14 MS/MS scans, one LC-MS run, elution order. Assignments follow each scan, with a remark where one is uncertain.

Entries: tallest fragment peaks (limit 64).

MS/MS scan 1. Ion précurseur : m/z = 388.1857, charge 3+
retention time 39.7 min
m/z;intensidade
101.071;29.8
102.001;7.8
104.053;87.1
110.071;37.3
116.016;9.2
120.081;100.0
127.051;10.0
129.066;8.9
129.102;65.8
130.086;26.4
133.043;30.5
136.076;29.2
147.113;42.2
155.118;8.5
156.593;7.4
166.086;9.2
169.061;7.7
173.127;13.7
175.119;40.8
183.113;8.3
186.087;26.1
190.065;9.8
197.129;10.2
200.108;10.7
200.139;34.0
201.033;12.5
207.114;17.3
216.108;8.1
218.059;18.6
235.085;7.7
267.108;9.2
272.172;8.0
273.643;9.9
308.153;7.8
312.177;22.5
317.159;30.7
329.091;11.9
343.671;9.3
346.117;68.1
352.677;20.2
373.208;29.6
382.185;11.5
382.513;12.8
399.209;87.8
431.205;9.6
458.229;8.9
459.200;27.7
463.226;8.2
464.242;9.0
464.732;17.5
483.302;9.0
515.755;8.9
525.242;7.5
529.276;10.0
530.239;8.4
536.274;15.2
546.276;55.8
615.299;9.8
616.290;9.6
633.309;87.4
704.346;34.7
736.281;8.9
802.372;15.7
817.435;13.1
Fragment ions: y1 at 175.119; y2 at 312.177; y2++ at 156.593; y3 at 399.209; y3++ at 200.108; y4 at 546.276; y4++ at 273.643; y5 at 633.309; y5++ at 317.159; y6 at 704.346; y6++ at 352.677; y7 at 817.435; b2 at 218.059; b3 at 346.117; b4 at 459.200; b5 at 530.239; y5-H2O at 615.299; y5-H2O++ at 308.153; y6-H2O++ at 343.671; y8-H2O++ at 464.242; y8-NH3++ at 464.732; b3-NH3 at 329.091; a1 at 133.043; a2 at 190.065; a4 at 431.205; precursor-H2O+++ at 382.185; precursor-NH3+++ at 382.513; internal GQ at 186.087; imm. Q at 101.071; imm. H at 110.071; imm. F at 120.081
Candidate peptides:
* C[Carbamidomethyl]GQLASFSHR (99%)
Mods: carbamidomethylation on C1; Molecular formula: C48H75N17O15S; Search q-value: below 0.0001

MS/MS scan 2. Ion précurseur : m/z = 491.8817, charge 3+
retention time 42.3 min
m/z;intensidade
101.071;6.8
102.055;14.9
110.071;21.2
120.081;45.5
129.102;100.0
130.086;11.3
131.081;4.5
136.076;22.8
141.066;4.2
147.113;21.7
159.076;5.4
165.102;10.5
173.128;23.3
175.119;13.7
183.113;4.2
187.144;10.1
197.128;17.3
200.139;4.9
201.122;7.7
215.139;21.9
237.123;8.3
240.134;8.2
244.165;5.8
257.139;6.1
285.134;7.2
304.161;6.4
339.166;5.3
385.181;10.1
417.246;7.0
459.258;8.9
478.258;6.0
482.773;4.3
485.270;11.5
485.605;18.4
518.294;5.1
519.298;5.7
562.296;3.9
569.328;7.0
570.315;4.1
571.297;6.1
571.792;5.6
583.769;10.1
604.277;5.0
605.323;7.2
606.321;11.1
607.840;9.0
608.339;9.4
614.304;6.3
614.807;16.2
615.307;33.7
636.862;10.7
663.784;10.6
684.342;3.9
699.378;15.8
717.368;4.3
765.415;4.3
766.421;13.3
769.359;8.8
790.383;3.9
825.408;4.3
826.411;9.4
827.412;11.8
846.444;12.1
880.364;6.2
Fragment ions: y1 at 147.113; y7 at 880.364; y10++ at 583.769; y11++ at 663.784; y1-H2O at 129.102; y1-NH3 at 130.086; imm. E at 102.055; imm. F at 120.081
Candidate peptides:
* FC[Carbamidomethyl]TGKDTSDWEK (90%)
Mods: carbamidomethylation on C2; Molecular formula: C63H92N16O23S; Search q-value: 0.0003

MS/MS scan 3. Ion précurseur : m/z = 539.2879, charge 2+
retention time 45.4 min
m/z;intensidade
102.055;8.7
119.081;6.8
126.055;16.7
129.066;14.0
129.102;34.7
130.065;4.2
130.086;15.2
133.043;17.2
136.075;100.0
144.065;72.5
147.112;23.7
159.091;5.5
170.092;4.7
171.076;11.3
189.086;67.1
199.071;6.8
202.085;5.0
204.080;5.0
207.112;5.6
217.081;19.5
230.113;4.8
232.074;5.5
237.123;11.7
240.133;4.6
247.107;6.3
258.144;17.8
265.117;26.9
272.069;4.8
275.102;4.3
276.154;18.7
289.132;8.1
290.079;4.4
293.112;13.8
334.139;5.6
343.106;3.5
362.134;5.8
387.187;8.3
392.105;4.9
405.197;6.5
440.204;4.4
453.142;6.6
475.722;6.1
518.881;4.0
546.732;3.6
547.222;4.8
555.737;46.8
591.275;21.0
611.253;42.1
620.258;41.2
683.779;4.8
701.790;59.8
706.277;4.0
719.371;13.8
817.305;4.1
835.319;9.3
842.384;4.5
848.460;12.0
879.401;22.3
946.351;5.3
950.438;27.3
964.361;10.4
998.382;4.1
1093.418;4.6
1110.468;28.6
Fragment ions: y1 at 147.112; y8 at 848.460; b2 at 230.113; y1-H2O at 129.102; y1-NH3 at 130.086
Candidate peptides:
* TQGFVNGNIK (60%)
* none of these (40%)
Another precursor seems to contribute: DTYEC[Carbamidomethyl]AC[Carbamidomethyl]KWEEK (3+, m/z 540.22): b2 at 217.081; y2 at 276.154; y3 at 405.197; y4 at 591.275; y5 at 719.371; y6 at 879.401; y7 at 950.438; y8 at 1110.468

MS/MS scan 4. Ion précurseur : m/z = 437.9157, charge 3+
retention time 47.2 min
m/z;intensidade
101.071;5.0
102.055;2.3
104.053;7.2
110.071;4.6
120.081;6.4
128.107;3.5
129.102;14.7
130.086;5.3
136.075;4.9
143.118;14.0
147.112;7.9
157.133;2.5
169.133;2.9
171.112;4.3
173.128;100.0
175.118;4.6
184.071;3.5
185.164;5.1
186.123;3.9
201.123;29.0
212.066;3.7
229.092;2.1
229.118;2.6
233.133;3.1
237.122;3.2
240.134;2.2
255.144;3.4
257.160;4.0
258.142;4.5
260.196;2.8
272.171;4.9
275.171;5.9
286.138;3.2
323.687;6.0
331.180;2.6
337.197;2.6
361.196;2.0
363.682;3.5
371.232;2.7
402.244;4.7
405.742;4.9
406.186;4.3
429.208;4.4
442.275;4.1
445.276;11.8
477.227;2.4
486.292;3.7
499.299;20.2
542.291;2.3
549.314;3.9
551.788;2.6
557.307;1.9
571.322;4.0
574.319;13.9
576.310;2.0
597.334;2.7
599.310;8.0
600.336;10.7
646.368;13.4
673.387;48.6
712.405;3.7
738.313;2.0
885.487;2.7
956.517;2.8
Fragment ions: y1 at 175.118; y2 at 272.171; y4 at 442.275; y5 at 499.299; y6 at 600.336; y9 at 885.487; y10 at 956.517; y12++ at 571.322; b2 at 171.112; b7 at 599.310; b8 at 712.405; y2-NH3 at 255.144; a2 at 143.118
Candidate peptides:
* AVGKAGDITGGLPR (99%)
Mods: none; Molecular formula: C56H98N18O18; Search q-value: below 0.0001

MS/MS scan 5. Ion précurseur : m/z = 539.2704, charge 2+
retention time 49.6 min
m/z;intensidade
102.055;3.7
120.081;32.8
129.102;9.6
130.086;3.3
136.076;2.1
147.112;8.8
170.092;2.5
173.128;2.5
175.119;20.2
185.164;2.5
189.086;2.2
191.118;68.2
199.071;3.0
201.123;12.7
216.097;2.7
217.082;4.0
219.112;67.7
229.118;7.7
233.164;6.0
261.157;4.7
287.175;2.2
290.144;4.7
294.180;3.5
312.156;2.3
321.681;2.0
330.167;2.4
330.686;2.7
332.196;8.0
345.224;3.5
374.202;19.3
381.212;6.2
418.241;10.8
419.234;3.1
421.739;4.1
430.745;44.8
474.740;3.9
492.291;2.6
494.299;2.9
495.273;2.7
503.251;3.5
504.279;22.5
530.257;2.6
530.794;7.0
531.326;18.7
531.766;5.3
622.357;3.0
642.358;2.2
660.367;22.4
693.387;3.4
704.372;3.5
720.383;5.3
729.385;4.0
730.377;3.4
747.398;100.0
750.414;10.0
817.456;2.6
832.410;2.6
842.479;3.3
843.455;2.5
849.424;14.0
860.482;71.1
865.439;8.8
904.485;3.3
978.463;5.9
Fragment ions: y1 at 175.119; y3 at 345.224; y4 at 492.291; y6 at 720.383; y7 at 849.424; y8 at 978.463; b2 at 229.118; a2 at 201.123; a3 at 330.167; imm. E at 102.055; imm. F at 120.081
Candidate peptides:
* VEENNFGIR (99%)
Mods: none; Molecular formula: C46H72N14O16; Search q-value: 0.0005
Another precursor seems to contribute: AFLSEIKDR (2+, m/z 539.80): b2 at 219.112; y2 at 290.144; b3 at 332.196; y3 at 418.241; y4 at 531.326; y5 at 660.367; y6 at 747.398; y7 at 860.482

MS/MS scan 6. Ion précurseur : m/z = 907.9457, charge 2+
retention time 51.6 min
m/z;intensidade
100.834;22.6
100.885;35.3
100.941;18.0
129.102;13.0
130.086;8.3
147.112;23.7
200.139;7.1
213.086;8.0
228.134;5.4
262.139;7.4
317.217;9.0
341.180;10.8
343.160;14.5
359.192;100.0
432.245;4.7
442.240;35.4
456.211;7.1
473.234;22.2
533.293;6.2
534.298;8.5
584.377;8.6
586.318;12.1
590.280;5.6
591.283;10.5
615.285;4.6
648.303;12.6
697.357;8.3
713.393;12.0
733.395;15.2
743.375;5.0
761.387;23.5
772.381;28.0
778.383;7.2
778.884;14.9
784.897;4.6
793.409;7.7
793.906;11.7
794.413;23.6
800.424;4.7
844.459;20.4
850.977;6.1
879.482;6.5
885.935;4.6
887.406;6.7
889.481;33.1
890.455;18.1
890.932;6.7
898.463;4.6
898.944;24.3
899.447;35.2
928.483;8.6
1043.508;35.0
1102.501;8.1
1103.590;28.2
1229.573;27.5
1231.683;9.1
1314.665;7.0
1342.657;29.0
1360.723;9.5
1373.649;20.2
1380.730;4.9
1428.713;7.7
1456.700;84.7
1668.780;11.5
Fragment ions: y1 at 147.112; y2 at 262.139; y3 at 359.192; y4 at 473.234; y5 at 586.318; y7 at 772.381; y8 at 887.406; y10 at 1102.501; y13 at 1373.649; b4 at 442.240; b7 at 713.393; b8 at 800.424; b9 at 928.483; b10 at 1043.508; b12 at 1229.573; b12++ at 615.285; b13 at 1342.657; b14 at 1456.700; b16 at 1668.780; y1-H2O at 129.102; y1-NH3 at 130.086; y3-H2O at 341.180; y4-NH3 at 456.211; a13 at 1314.665; a14 at 1428.713; precursor-H2O++ at 898.944; internal LN-CO at 200.139; internal PD at 213.086; internal LN at 228.134; precursor-H2O++ isotope at 899.447
Candidate peptides:
* GRLDGTLSQDGELNPDK (99%)
Mods: none; Molecular formula: C74H123N23O30; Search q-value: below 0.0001
Another precursor seems to contribute: DLNIEKPEDLKTATTK (2+, m/z 908.49): b3 at 343.160; y10 at 1103.590; y11 at 1231.683; y12 at 1360.723

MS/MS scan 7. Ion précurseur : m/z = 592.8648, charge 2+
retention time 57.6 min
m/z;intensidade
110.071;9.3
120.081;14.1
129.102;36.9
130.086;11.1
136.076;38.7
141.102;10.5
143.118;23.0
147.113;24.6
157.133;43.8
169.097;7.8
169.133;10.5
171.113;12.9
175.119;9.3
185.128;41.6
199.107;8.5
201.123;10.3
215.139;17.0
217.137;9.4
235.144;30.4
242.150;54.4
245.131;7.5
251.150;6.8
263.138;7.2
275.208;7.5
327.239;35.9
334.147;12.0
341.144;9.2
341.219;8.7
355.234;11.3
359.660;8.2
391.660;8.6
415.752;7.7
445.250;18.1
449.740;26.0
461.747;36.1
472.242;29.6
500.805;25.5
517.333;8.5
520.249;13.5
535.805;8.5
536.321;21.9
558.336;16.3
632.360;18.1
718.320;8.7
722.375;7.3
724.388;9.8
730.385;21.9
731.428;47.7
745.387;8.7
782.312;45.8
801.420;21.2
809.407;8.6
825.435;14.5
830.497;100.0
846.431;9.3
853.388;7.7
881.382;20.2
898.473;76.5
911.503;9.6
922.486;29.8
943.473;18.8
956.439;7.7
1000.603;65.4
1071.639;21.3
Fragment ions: y1 at 147.113; y2 at 275.208; y4 at 517.333; y5 at 632.360; y6 at 731.428; y7 at 830.497; y7++ at 415.752; y9 at 1000.603; y9++ at 500.805; y10 at 1071.639; y10++ at 536.321; b2 at 185.128; b3 at 242.150; b4 at 355.234; y1-H2O at 129.102; y1-NH3 at 130.086; a2 at 157.133; a4 at 327.239; internal AGIV at 341.219
Candidate peptides:
* LAGIVVDELKK (99%)
Mods: none; Molecular formula: C54H97N13O16; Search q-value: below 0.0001
Another precursor seems to contribute: HLGPDM[Oxidation]DVPAGDIGVGGR (3+, m/z 593.62): y1 at 175.119; b2 at 251.150; y5 at 445.250; b5 at 520.249; y6 at 558.336; y8 at 730.385; b7 at 782.312; y9 at 801.420; b8 at 881.382; y10 at 898.473

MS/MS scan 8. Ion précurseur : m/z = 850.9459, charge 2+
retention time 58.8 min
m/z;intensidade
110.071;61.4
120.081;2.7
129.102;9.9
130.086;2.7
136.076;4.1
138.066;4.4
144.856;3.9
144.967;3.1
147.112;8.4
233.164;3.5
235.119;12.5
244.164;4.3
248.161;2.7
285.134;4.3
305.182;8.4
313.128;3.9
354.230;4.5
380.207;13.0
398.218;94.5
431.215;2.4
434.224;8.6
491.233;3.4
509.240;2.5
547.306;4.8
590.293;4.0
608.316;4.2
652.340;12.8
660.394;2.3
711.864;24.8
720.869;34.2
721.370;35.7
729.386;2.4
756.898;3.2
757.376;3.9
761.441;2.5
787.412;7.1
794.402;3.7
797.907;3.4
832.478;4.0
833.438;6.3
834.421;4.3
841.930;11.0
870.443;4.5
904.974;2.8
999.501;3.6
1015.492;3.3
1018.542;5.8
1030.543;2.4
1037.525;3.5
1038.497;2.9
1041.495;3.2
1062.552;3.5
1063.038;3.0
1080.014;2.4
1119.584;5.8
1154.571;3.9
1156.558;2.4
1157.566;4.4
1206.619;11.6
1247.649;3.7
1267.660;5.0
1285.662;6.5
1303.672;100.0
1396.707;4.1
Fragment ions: y1 at 147.112; y2 at 248.161; y3 at 305.182; y4 at 434.224; y5 at 547.306; y6 at 660.394; y7 at 761.441; y8 at 832.478; y10 at 1018.542; y11 at 1119.584; y12 at 1206.619; y13 at 1303.672; y13++ at 652.340; y14++ at 720.869; y15++ at 794.402; b3 at 398.218; b10 at 1041.495; b11 at 1154.571; b12 at 1267.660; b13 at 1396.707; y1-H2O at 129.102; y1-NH3 at 130.086; y13-H2O at 1285.662; y14-H2O++ at 711.864; b3-H2O at 380.207; a2 at 233.164; precursor-H2O++ at 841.930; internal HP at 235.119; internal FH at 285.134; imm. H at 110.071; imm. F at 120.081; y14++ isotope at 721.370
Candidate peptides:
* LFHPSTGEATLIEGTK (99%)
Mods: none; Molecular formula: C76H121N19O25; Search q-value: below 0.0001

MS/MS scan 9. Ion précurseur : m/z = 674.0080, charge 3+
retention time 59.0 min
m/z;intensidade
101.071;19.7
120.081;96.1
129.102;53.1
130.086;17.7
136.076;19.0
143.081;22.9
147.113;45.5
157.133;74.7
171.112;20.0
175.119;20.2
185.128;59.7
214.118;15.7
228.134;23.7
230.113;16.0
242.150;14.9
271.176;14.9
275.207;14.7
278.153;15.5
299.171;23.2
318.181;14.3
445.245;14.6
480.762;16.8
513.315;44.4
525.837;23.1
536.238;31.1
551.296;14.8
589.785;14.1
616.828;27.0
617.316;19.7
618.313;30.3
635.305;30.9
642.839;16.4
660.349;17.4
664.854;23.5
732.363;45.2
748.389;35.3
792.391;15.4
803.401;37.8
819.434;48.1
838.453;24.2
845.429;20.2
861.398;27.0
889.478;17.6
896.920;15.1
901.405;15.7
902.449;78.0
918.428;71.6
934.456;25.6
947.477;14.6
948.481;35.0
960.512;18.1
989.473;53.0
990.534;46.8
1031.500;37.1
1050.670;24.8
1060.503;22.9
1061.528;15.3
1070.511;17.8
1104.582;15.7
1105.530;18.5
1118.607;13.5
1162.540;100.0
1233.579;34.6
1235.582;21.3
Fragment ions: y1 at 147.113; y7 at 732.363; y8 at 803.401; y9 at 918.428; y10 at 989.473; y11 at 1060.503; b8 at 889.478; b8++ at 445.245; b9 at 960.512; b9++ at 480.762; y1-H2O at 129.102; y1-NH3 at 130.086; y3-H2O at 271.176; y9-NH3 at 901.405; internal AAA at 214.118; imm. Q at 101.071; imm. F at 120.081
Candidate peptides:
* IDKNSIFAAAADANSNQAAK (90%)
Mods: none; Molecular formula: C85H138N26O31; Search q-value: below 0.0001
Another precursor seems to contribute: LAGGNDALVEEMK (2+, m/z 673.83): b2 at 185.128; b3 at 242.150; y2 at 278.153; b4 at 299.171; y4 at 536.238; y5 at 635.305; y6 at 748.389; y7 at 819.434; y8 at 934.456; y11 at 1162.540; y12 at 1233.579

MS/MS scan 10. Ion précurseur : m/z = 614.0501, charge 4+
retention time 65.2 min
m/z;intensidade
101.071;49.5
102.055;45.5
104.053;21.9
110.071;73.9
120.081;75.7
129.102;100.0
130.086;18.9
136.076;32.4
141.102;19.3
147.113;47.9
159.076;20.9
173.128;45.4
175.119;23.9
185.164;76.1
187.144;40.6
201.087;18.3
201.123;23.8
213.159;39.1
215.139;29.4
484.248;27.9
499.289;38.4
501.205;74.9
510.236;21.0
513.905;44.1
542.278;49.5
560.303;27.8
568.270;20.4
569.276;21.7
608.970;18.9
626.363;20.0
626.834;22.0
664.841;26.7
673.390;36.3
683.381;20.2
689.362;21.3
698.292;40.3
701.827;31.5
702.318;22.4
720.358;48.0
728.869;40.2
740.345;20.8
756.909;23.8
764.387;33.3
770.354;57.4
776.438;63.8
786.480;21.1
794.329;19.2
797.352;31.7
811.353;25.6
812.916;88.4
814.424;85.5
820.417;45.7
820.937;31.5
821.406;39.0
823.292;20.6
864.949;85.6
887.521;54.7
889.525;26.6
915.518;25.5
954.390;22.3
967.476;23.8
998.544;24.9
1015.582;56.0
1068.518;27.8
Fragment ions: y1 at 147.113; y6 at 740.345; y9 at 1068.518; y11++ at 664.841; y13++ at 764.387; y14++ at 812.916; y14+++ at 542.278; b2 at 201.087; y1-H2O at 129.102; y1-NH3 at 130.086; y12-NH3++ at 720.358; b5-H2O at 568.270; b6-NH3 at 698.292; b7-H2O at 811.353; a1 at 102.055; imm. Q at 101.071; imm. F at 120.081; imm. Y at 136.076
Candidate peptides:
* EAKEQENPAQFLAEKEAEYTK (90%)
Mods: none; Molecular formula: C107H165N27O39; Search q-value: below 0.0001
Another precursor seems to contribute: IVQTLINGELK (2+, m/z 614.37): b2 at 213.159; y5 at 560.303; y6 at 673.390; y8 at 887.521; y9 at 1015.582

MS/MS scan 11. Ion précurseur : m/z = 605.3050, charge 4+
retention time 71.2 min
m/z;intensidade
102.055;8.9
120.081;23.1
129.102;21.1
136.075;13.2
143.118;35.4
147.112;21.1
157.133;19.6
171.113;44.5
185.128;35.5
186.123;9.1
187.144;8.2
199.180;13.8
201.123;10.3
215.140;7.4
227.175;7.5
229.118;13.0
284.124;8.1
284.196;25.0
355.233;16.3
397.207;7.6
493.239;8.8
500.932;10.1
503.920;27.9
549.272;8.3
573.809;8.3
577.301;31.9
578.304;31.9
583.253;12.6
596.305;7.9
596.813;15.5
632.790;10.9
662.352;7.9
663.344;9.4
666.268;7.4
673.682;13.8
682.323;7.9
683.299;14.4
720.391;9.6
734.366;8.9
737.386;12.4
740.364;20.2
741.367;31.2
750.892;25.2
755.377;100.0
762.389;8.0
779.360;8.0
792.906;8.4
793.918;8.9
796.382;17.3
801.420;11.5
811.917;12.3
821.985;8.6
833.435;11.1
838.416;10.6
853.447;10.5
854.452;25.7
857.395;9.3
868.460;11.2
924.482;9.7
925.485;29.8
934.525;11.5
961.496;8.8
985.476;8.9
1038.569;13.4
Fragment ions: y1 at 147.112; y14++ at 755.377; y14+++ at 503.920; y15++ at 811.917; y16++ at 868.460; y18++ at 961.496; y19+++ at 673.682; b2 at 229.118; b7 at 683.299; b8 at 796.382; y1-H2O at 129.102; b7-NH3 at 666.268; b8-NH3 at 779.360; a2 at 201.123; internal PGE at 284.124; internal PGEL at 397.207; imm. E at 102.055
Candidate peptides:
* LDGNPGELIPEEMRHAGEGAVVK (90%)
Mods: none; Molecular formula: C103H168N30O35S; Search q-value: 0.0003

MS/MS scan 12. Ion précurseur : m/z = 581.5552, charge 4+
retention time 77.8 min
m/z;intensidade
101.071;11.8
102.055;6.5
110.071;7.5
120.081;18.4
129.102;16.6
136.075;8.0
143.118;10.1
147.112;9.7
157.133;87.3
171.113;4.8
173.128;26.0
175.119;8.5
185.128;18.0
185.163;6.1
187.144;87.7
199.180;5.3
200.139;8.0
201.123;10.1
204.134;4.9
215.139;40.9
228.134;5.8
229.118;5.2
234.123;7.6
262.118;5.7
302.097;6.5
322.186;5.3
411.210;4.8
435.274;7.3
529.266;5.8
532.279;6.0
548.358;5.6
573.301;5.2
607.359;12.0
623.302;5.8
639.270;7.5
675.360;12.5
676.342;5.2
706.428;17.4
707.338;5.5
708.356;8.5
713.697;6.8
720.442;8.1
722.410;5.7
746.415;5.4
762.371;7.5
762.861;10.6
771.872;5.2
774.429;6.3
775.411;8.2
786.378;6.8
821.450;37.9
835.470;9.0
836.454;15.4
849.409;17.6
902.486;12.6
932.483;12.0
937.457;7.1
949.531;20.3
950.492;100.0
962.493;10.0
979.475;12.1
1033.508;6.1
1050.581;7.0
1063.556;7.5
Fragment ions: y1 at 147.112; y5 at 607.359; y6 at 720.442; y7 at 835.470; y9 at 1063.556; y9++ at 532.279; y18+++ at 675.360; y19+++ at 713.697; b2 at 185.128; b17++ at 932.483; y1-H2O at 129.102; a2 at 157.133; internal DDA at 302.097; internal ALH at 322.186; imm. H at 110.071; imm. F at 120.081
Candidate peptides:
* AIDDALHSPLLNNNDIFNAKK (90%)
Mods: none; Molecular formula: C102H163N29O33; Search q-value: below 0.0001
Another precursor seems to contribute: LTLNYEIIGK (2+, m/z 582.34): y2 at 204.134; b2 at 215.139; y6 at 722.410; y7 at 836.454; y8 at 949.531; y9 at 1050.581

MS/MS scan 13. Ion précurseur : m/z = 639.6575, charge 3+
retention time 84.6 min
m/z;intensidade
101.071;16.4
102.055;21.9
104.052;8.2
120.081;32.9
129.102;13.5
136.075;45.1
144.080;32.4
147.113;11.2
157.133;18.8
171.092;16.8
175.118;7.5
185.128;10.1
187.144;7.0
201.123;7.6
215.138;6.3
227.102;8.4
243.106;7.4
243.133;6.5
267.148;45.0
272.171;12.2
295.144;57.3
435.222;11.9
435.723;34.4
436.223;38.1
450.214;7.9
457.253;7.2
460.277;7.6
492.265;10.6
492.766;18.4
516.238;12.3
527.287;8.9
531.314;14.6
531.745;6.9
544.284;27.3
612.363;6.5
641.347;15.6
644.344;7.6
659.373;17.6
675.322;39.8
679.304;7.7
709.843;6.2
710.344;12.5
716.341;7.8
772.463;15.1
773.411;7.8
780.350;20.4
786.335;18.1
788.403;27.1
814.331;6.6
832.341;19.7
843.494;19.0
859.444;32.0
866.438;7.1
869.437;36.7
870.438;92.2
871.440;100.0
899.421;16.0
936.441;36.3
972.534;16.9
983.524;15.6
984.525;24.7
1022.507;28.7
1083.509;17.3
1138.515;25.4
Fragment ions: y1 at 147.113; y4 at 460.277; y5 at 531.314; y6 at 659.373; y7 at 772.463; y8 at 843.494; y9 at 972.534; b10 at 832.341; y1-H2O at 129.102; b10-H2O at 814.331; a2 at 101.071; imm. E at 102.055
Candidate peptides:
* AGQGGSSSAEIEALQAALEK (90%)
Mods: none; Molecular formula: C79H133N23O32; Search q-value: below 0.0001

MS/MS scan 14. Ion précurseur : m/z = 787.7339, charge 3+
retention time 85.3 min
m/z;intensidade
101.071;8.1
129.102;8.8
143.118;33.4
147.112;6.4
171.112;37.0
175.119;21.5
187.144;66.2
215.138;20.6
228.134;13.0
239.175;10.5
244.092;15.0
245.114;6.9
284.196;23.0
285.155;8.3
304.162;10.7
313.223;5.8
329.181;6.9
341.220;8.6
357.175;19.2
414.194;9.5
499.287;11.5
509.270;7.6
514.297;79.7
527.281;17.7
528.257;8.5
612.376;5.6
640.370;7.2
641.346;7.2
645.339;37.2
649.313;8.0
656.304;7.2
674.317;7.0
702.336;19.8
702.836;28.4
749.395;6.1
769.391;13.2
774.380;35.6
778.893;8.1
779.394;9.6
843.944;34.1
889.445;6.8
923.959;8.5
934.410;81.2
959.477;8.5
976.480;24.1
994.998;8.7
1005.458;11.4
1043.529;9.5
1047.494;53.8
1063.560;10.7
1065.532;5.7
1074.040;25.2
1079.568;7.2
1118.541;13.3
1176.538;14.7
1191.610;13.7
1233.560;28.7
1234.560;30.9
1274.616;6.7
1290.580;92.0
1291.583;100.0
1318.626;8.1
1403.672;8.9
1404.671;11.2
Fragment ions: y1 at 147.112; y7 at 649.313; y11 at 1079.568; y16++ at 843.944; y17++ at 923.959; y18++ at 959.477; y19++ at 994.998; y21++ at 1074.040; b2 at 215.138; b21++ at 1043.529; y1-H2O at 129.102; y3-H2O at 329.181; a2 at 187.144
Candidate peptides:
* TLGTAAC[Carbamidomethyl]PPYHIAFVIGGTSAEK (90%)
Mods: carbamidomethylation on C7; Molecular formula: C106H165N27O32S; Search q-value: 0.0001
Another precursor seems to contribute: GLIGGELC[Carbamidomethyl]EMPLER (2+, m/z 787.39): b2 at 171.112; y1 at 175.119; b3 at 284.196; y2 at 304.162; b4 at 341.220; y4 at 514.297; b6 at 527.281; y5 at 645.339; y6 at 774.380; y7 at 934.410; y8 at 1047.494; y9 at 1176.538; y10 at 1233.560; y11 at 1290.580

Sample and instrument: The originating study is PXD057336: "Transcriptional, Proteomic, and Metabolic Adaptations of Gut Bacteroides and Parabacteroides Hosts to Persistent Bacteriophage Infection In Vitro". For digestion, trypsin was used. Instrument: Orbitrap Exploris 480, HCD.